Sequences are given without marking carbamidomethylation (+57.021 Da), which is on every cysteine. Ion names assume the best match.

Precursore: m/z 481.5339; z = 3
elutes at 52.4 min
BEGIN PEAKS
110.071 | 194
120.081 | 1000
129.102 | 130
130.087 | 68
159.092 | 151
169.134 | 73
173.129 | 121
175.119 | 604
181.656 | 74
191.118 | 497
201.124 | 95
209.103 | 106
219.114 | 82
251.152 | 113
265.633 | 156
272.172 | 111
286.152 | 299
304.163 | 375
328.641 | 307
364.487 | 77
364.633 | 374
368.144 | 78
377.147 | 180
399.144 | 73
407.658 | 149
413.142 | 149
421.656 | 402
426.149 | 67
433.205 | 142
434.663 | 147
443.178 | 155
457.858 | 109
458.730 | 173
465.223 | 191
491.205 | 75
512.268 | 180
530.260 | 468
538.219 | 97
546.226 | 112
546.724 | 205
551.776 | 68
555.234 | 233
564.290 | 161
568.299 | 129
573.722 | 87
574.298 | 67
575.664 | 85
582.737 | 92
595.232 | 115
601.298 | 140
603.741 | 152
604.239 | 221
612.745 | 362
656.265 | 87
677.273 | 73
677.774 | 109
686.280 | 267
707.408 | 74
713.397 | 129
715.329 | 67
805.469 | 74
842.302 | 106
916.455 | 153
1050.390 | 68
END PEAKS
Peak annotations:
120.08	F immonium
175.12	y1
191.12	a2
219.11	b2
265.63	y4²⁺
286.15	y2-H2O
304.16	y2
426.15	y7-NH3²⁺
433.21	y3
434.66	y7²⁺
457.86	y11³⁺
491.21	y8²⁺
530.26	y4
546.23	y9-H2O²⁺
546.72	y9-NH3²⁺
555.23	y9²⁺
601.30	y5
603.74	y10-H2O²⁺
604.24	y10-NH3²⁺
612.75	y10²⁺
677.27	y11-H2O²⁺
677.77	y11-NH3²⁺
686.28	y11²⁺
842.30	b7
ID: AFDQIDNAPEER, carrying a calcium ion in place of two protons (+37.947 Da) at an undetermined site, 0.90
Precursor neutral mass: 1441.580 Da

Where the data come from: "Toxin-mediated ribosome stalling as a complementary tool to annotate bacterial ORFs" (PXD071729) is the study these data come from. Taxon: Mycobacterium tuberculosis H37Rv. The proteins were cleaved with trypsin. Spectra from Orbitrap Eclipse.